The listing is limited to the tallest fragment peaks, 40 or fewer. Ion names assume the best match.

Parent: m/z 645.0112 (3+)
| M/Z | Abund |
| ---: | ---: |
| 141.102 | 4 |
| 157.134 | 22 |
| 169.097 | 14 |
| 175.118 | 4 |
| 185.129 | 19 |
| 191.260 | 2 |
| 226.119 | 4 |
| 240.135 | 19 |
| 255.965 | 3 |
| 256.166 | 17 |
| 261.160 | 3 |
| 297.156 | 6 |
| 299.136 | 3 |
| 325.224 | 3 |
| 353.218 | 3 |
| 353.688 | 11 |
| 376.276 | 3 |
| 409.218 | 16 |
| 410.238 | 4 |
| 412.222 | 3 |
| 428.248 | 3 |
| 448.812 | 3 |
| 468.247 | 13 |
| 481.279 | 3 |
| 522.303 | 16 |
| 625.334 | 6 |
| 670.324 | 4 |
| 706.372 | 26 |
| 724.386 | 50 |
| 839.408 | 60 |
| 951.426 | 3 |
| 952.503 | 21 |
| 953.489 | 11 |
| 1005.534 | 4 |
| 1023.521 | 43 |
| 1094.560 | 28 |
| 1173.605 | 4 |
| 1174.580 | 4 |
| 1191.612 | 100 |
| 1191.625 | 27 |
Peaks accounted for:
  175.118 y1
  409.218 y3
  522.303 y4
  724.386 y5
  839.408 y6
  952.503 y7
  1023.521 y8
  1094.560 y9
  1191.612 y10
  185.129 b2
  256.166 b3
  428.248 b5
  706.372 y5-H2O
  353.688 y5-H2O^2
  1173.605 y10-H2O
  1174.580 y10-NH3
  410.238 b5-H2O
  481.279 b6-H2O
  625.334 b8-H2O
  1191.625 b14-H2O
  157.134 a2
  141.102 int(PA-CO)
  169.097 int(PA)
  240.135 int(PAA)
  261.160 int(IF)
  353.218 int(PAAL)
  468.247 int(PAALD)
  670.324 int(PAALDW(ox))
Possible peptides:
* ALAATAGSVPAALDW(ox)IFSR [75%]
* anything else [25%]

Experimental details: Organisms in this study: Spodoptera frugiperda and Trichoplusia ni. Sample details: strain: High Five; material: cells; extract: tryptic peptides, high pH reversed-phase prefractionated; method: MaxQuant Andromeda peak list, HCD FTMS. The peptides come from proteins digested with trypsin. Peaks come from MaxQuant's processed lists, in which most multiply charged fragments are given as 1+.